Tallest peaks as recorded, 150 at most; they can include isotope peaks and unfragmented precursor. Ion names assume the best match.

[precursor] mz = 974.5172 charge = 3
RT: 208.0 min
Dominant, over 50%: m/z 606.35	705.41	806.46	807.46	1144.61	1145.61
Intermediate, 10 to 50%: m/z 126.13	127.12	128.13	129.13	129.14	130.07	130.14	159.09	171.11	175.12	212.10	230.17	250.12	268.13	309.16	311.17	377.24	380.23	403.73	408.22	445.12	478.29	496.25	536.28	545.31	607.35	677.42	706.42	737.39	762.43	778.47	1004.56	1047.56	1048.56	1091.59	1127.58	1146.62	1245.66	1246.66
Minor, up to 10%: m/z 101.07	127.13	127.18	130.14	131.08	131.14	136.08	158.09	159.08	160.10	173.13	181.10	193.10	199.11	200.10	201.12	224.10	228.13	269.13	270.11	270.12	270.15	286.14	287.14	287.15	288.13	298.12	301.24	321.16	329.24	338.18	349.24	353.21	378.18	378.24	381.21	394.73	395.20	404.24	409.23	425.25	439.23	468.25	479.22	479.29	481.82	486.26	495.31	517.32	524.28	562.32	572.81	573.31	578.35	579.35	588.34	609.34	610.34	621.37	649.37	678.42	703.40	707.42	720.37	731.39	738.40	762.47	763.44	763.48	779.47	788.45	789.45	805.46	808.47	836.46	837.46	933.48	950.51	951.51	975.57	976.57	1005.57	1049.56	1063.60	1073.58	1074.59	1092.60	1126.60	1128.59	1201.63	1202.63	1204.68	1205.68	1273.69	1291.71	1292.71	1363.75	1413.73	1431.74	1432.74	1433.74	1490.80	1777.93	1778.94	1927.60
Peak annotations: 175.12 is y1, 338.18 is y2, 395.20 is y3, 496.25 is y4, 609.34 is y5, 737.39 is y6, 836.46 is y7, 950.51 is y8, 1047.56 is y9, 524.28 is y9 2+, 1144.61 is y10, 572.81 is y10 2+, 1245.66 is y11, 1431.74 is y12, 377.24 is b1, 478.29 is b2, 606.35 is b3, 705.41 is b4, 806.46 is b5, 1004.56 is b7, 1091.59 is b8, 1204.68 is b9, 1291.71 is b10, 1490.80 is b12, 1777.93 is b14, 158.09 is y1-NH3, 321.16 is y2-NH3, 378.18 is y3-NH3, 479.22 is y4-NH3, 720.37 is y6-NH3, 933.48 is y8-NH3, 1126.60 is y10-H2O, 1127.58 is y10-NH3, 1413.73 is y12-H2O, 588.34 is b3-H2O, 788.45 is b5-H2O, 1073.58 is b8-H2O, 1273.69 is b10-H2O, 349.24 is a1, 578.35 is a3, 677.42 is a4, 778.47 is a5, 976.57 is a7, 1063.60 is a8, 131.08 is internal SA-CO, 159.08 is internal SA, 171.11 is internal TP-CO, 173.13 is internal VT-CO, 181.10 is internal TP-H2O, 199.11 is internal TP, 200.10 is internal AQ, 201.12 is internal VT, 212.10 is internal PN, 228.13 is internal QV, 268.13 is internal PTS-H2O, 270.12 is internal WT-H2O, 286.14 is internal PTS, 287.14 is internal SAQ, 288.13 is internal WT, 309.16 is internal PPN, 311.17 is internal PNV, 408.22 is internal PPNV, 439.23 is internal PNVQ, 486.26 is internal PTSLS, 536.28 is internal PPNVQ, 649.37 is internal PPNVQL, 101.07 is Imm-Q, 136.08 is Imm-Y, 159.09 is Imm-W, 230.17 is tag ion, 126.13 is reporter ion, 127.12 is reporter ion, 127.13 is reporter ion, 128.13 is reporter ion, 129.13 is reporter ion, 129.14 is reporter ion, 130.14 is reporter ion, 130.14 is reporter ion, 131.14 is reporter ion, 160.10 is Imm-W isotope, 269.13 is internal PTS-H2O isotope, 378.24 is b1 isotope, 409.23 is internal PPNV isotope, 479.29 is b2 isotope, 573.31 is y10 2+ isotope, 579.35 is a3 isotope, 607.35 is b3 isotope, 610.34 is y5 isotope, 678.42 is a4 isotope, 706.42 is b4 isotope, 707.42 is b4 2nd isotope, 738.40 is y6 isotope, 779.47 is a5 isotope, 789.45 is b5-H2O isotope, 807.46 is b5 isotope, 808.47 is b5 2nd isotope, 837.46 is y7 isotope, 951.51 is y8 isotope, 1005.57 is b7 isotope, 1048.56 is y9 isotope, 1049.56 is y9 2nd isotope, 1074.59 is b8-H2O isotope, 1092.60 is b8 isotope, 1128.59 is y10-NH3 isotope, 1145.61 is y10 isotope, 1146.62 is y10 2nd isotope, 1205.68 is b9 isotope, 1246.66 is y11 isotope, 1292.71 is b10 isotope, 1432.74 is y12 isotope, 1433.74 is y12 2nd isotope, 1778.94 is b14 isotope
Possible peptides:
1. [+229.1629]-FTQVTPTSLSAQWTPPNVQLTGYR, 0.99
Molecular formula: C130[13C]4H206N33[15N]O39
Error: +0.4 ppm
Protein: Fibronectin (FN1, P02751)
Protein positions: 1821-1844
Precursor neutral mass: 2920.530 Da
Residues the ladder does not order: P6-T7, A11-Q12

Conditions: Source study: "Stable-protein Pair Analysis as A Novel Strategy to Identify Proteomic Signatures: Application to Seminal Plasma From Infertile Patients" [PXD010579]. The specimen is from Homo sapiens. The study sought seminal plasma proteome signatures of infertile men grouped by semen parameters (normozoospermic, asthenozoospermic, oligozoospermic, azoospermic; 4 each). It used TMT 10-plex quantification in two multiplex pools, each with 8 patient samples plus a pooled internal control, and analysed stable-protein pairs. The single deposited run is one multiplexed pool mixing several patient groups. Sample conditions: material: seminal plasma. Protease for the digest: trypsin. These are HCD spectra acquired on LTQ Orbitrap Velos.